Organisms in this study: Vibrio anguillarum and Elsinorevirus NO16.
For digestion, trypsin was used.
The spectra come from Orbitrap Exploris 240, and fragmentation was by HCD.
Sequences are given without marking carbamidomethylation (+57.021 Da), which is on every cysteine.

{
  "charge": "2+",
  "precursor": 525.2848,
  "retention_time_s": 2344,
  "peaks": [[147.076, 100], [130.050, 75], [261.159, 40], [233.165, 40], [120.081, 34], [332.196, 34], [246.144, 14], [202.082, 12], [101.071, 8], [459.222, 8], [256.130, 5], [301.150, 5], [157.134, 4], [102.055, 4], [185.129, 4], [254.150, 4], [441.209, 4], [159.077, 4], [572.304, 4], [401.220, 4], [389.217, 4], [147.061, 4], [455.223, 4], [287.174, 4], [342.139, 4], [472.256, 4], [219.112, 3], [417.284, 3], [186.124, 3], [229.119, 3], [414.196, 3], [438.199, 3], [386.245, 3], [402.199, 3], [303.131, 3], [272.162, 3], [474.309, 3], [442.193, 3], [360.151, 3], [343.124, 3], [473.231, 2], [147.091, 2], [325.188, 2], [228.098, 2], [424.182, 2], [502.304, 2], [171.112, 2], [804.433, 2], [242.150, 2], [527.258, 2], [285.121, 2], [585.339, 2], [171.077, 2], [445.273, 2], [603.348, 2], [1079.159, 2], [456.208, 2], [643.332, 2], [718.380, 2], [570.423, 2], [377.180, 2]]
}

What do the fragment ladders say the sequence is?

The precursor ion at m/z 525.2848 carries charge 2+, so its neutral mass is 1048.555 Da.

y ladder, starting at 19.018 for water plus a proton, read from the C-terminus:
y1 147.076: +128.058 = Q
y2 246.144: +99.068 = V
y 718.380: +472.236 = residues not identified by this step
MH+ exceeds the last y ion by 331.18, corresponding to residues not identified by this step

b series, read from the N-terminus, starting from a proton (1.007):
b2 261.159: +260.152 = a gap, perhaps F + L/I
b3 332.196: +71.037 = A
b4 445.273: +113.077 = L/I
b5 502.304: +57.031 = G
b6 603.348: +101.044 = T
b8 804.433: +201.085 = a gap, perhaps N + S
What is left from the last b ion to MH+ less water: 227.12 = a gap, perhaps A + R, or L/I + N, or Q + V

From these steps alone: (260.152 Da)ALGT(201.085 Da)VQ. Leu and Ile weigh the same, so both are written L.

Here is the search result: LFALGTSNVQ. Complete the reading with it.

260.152: LF, 260.152 by calculation
201.085: SN, 201.075 by calculation
Whole peptide: calculated 1048.555 Da, measured 1048.555.

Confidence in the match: almost certain
Interpreted peaks: 101.071 imm(Q), 120.081 imm(F), 130.050 y1-NH3+, 147.076 y1+, 157.134 internal AL-CO, 159.077 internal GT, 171.112 internal LG, 185.129 internal AL, 202.082 internal SN, 219.112 internal FA, 229.119 y2-NH3+, 233.165 a2+, 242.150 internal ALG, 246.144 y2+, 254.150 internal LGT-H2O, 261.159 b2+, 272.162 internal LGT, 285.121 internal TSN-H2O, 301.150 internal SNV, 303.131 internal TSN, 332.196 b3+, 360.151 internal GTSN, 389.217 internal FALG, 402.199 internal TSNV, 417.284 a4+, 445.273 b4+, 474.309 a5+, 502.304 b5+, 585.339 b6-H2O+, 603.348 b6+, 718.380 y7+, 804.433 b8+